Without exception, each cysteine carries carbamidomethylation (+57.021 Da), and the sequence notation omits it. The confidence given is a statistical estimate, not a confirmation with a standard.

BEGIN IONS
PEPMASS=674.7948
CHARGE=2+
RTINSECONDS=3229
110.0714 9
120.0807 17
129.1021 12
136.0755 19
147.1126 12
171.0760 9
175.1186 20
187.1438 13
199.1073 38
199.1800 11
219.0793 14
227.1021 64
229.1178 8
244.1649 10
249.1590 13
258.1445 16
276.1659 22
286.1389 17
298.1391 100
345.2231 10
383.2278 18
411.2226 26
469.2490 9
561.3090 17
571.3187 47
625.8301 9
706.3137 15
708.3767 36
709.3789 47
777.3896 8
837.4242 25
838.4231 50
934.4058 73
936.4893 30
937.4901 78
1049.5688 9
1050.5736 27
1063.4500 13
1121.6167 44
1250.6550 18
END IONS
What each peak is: 175.1186 y1 | 258.1445 a3 | 276.1659 y2 | 286.1389 b3 | 706.3137 y5 | 934.4058 y7 | 1063.4500 y8
Rank 1: DGIEPMWEDTR - high
Modified residues: none; Precursor mass error: -1.1 ppm; Share of listed intensity explained: 17%; Bond coverage: 5 of 10; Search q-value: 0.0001; Protein match: Eukaryotic translation initiation factor 4E-1A-like (LOC116296743, A0A6P8HZ20)

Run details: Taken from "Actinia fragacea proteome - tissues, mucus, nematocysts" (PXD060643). organism=Actinia fragacea. The digesting enzyme was trypsin. Measured on Q Exactive HF.